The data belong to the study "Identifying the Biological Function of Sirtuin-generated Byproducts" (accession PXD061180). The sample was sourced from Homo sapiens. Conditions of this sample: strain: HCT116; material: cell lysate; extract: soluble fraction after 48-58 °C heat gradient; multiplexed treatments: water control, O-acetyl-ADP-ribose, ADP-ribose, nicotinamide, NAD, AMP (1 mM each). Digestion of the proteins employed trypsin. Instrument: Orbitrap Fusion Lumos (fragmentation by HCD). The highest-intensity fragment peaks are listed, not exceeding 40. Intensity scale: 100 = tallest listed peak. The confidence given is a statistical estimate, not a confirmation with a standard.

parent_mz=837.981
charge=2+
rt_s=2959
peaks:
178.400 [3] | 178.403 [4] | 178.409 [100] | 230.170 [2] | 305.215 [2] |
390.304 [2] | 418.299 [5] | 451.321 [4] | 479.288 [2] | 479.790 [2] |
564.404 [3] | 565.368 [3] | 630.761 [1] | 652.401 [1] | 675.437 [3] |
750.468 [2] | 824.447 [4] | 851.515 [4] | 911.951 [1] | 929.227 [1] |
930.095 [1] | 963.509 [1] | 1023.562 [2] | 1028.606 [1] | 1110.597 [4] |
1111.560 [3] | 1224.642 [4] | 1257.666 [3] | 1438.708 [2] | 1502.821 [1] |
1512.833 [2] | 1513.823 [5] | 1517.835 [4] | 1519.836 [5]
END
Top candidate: (+304.21)-LFSGDTGEIK(+304.21)
ID confidence: 99%
PTMs: a TMTpro tag on the N-terminus and a TMTpro tag on K10
Share of listed intensity explained: 26%
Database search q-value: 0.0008
Taxon: Homo sapiens
Peptide ends: one end was not made by the enzyme
Fragment ions:
b1: 418.30
y1: 451.32
b5: 824.45
y8: 1110.60
y5: 851.52
b9: 1224.64
b8: 1111.56
y3-H2O: 675.44
b2: 565.37
y9: 1257.67
y2: 564.40
y4: 750.47
cleaved tag: 305.22
y7: 1023.56
a1: 390.30
b3: 652.40